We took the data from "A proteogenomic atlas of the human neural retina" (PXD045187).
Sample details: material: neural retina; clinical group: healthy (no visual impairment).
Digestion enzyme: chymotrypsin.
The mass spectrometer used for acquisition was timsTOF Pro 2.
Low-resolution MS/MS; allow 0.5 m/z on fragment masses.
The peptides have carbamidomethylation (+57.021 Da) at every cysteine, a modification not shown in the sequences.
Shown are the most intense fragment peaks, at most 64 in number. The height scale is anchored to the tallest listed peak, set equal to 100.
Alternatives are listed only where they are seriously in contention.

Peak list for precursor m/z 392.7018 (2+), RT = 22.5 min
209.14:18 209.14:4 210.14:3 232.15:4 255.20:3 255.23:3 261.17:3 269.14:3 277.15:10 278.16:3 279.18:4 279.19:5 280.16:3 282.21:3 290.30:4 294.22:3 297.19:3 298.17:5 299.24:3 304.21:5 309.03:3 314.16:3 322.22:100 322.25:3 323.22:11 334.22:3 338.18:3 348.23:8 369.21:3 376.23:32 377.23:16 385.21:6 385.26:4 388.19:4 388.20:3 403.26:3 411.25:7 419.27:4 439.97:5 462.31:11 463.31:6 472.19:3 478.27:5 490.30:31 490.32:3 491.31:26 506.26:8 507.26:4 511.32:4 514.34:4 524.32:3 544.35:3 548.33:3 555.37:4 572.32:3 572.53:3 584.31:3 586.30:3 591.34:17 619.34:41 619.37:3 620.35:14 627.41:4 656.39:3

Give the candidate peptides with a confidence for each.
AHLPAEF (high, 99%)

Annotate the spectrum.
209.14 b2
322.22 b3
419.27 b4
490.30 b5
619.34 b6
277.15 y2-H2O
304.21 b3-H2O
294.22 a3
462.31 a5
591.34 a6
348.23 y3-H2O or y6-H2O++

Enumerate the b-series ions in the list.
b2, b3, b4, b5 and b6.

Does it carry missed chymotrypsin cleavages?
No missed sites.

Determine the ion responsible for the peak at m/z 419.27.
m/z 419.27: b4, the first 4 residues (AHLP), charge 1+.

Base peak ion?
The peak at m/z 322.22 is the ion b3, which here means the first 3 residues (AHL), charge 1+.